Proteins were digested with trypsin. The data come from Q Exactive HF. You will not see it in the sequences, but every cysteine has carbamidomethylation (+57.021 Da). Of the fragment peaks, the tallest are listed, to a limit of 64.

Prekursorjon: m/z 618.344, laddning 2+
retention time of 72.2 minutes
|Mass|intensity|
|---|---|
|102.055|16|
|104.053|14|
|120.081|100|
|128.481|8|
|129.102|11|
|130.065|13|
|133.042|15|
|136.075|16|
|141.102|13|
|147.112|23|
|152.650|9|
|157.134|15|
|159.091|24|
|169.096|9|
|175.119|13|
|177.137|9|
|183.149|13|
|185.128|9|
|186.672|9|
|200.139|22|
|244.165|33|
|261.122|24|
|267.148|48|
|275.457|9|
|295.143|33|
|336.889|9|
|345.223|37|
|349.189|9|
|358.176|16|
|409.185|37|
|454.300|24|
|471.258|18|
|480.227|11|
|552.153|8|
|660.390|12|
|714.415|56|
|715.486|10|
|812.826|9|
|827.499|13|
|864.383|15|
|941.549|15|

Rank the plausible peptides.
* FFNIPYPLPK | 99%

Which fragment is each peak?
120.081 Imm-F, 714.415 y6, 267.148 a2, 409.185 b3, 244.165 y2, 295.143 b2, 261.122 internal PY, 454.300 y4, 147.112 y1, 471.258 internal IPYP, 358.176 internal PYP, 136.075 Imm-Y, 941.549 y8, 827.499 y7, 129.102 y1-H2O

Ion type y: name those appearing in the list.
y1, y2, y4, y6, y7 and y8.